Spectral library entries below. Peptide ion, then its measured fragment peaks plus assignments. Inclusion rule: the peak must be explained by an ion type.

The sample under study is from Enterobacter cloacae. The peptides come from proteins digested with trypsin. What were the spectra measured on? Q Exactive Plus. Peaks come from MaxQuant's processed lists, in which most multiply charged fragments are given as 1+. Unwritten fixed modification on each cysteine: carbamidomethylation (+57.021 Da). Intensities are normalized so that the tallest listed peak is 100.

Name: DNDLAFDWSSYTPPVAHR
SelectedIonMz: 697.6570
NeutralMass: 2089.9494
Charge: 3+
peak_mz: [159.092, 175.120, 201.124, 202.083, 212.067, 213.051, 229.119, 230.078, 274.119, 302.114, 312.181, 327.095, 328.078, 334.141, 345.105, 383.216, 441.162, 458.188, 512.198, 529.224, 579.339, 676.392, 777.440, 940.505, 1027.536, 1096.547, 1114.568, 1282.633, 1300.649, 1415.671, 1562.746]
intensity: [17, 11, 3, 3, 3, 4, 4, 14, 4, 3, 3, 3, 8, 6, 34, 6, 4, 5, 3, 4, 19, 100, 27, 17, 23, 4, 25, 3, 7, 6, 3]
annotation: ["imm W", "y1", "int. DL-CO", "a2", "b2-H2O", "b2-NH3", "int. DL", "b2", "int. WS", "int. DW", "y2", "b3-H2O", "b3-NH3", "int. AFD", "b3", "y3", "b4-NH3", "b4", "b5-NH3", "b5", "y5", "y6", "y7", "y8", "y9", "y10-H2O", "y10", "y11-H2O", "y11", "y12", "y13"]
ID confidence: 99%

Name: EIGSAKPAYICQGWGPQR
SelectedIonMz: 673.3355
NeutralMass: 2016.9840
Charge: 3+
peak_mz: [159.092, 175.120, 215.140, 243.134, 400.232, 457.254, 643.334, 700.356, 736.402, 811.395, 828.413, 899.466, 917.470, 988.443, 1012.555, 1432.684]
intensity: [18, 41, 69, 19, 16, 63, 30, 100, 15, 22, 54, 37, 31, 81, 14, 55]
annotation: ["imm W", "y1", "a2", "b2", "y3", "y4", "y5", "y6", "b8-H2O", "y7-NH3", "y7", "b9-H2O", "b9", "y8", "b10-H2O", "y12"]
ID confidence: 99%

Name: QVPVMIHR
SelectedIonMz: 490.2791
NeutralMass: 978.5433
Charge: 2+
peak_mz: [110.071, 158.093, 169.134, 175.119, 197.129, 200.140, 210.124, 211.107, 228.135, 251.150, 308.160, 312.178, 407.230, 425.262, 481.276, 556.304, 655.374, 735.401, 752.425]
intensity: [11, 1, 8, 9, 4, 27, 7, 2, 6, 3, 1, 3, 2, 5, 1, 16, 6, 3, 100]
annotation: ["imm H", "y1-NH3", "int. VP-CO", "y1", "int. VP", "a2", "b2-H2O", "b2-NH3", "b2", "int. IH", "b3-NH3", "y2", "b4-NH3", "y3", "p-H2O++", "y4", "y5", "y6-NH3", "y6"]
ID confidence: 99%

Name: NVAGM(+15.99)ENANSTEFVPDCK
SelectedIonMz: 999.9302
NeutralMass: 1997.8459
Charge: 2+
peak_mz: [186.124, 214.119, 276.103, 277.086, 285.157, 289.134, 307.144, 334.109, 342.179, 373.118, 391.131, 405.145, 422.170, 489.218, 519.225, 618.294, 765.365, 786.308, 803.338, 894.404, 995.453, 1082.484, 1196.522, 1267.563, 1363.601, 1364.580, 1381.615, 1463.613, 1510.651, 1650.720, 1714.698]
intensity: [9, 8, 2, 1, 4, 1, 26, 1, 2, 6, 2, 2, 5, 2, 100, 10, 4, 2, 4, 3, 3, 5, 7, 3, 1, 2, 4, 1, 3, 1, 4]
annotation: ["a2", "b2", "int. AGM(+15.99)", "int. M(+15.99)E", "b3", "y2-H2O", "y2", "int. GM(+15.99)E", "b4", "int. PDC", "int. M(+15.99)EN", "y3-NH3", "y3", "b5", "y4", "y5", "y6", "b8-NH3", "b8", "y7", "y8", "y9", "y10", "y11", "y12-H2O", "y12-NH3", "y12", "b14-NH3", "y13", "y15-CH4SO", "y15"]
ID confidence: 99%